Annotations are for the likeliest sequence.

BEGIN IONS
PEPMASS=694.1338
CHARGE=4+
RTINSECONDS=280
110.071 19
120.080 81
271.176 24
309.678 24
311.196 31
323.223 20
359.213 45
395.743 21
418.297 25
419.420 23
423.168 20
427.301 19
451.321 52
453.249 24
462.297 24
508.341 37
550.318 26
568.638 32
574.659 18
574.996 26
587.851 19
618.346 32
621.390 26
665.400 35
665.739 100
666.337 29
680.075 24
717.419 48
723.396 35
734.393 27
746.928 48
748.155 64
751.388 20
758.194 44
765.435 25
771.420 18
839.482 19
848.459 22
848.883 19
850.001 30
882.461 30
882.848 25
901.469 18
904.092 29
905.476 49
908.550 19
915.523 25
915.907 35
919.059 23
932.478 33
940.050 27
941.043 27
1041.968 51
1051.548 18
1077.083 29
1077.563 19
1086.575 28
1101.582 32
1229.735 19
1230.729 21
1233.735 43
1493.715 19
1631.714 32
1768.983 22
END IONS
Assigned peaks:
120.080	imm F
311.196	y3++
451.321	y1
462.297	a2
508.341	y2
574.659	y12+++
574.996	y12+++ 13C
618.346	b4
621.390	y3
717.419	b5
848.459	b6
905.476	b7
1077.083	b17++
Proposed peptides:
1) [+304.2071]-GQAGVMGFP[+15.9949]GP[+15.9949]K[+304.2071]GAAGEP[+15.9949]GK[+304.2071]	0.35
Neutral mass: 2772.506 Da

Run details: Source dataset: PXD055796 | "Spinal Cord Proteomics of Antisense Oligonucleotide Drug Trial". Derived from Homo sapiens. Sample conditions: run type: fraction series; material: spinal cord tissue; extract: high-pH reversed-phase peptide fraction; fraction: 23. Cleaved with trypsin. These are HCD spectra acquired on Orbitrap Astral.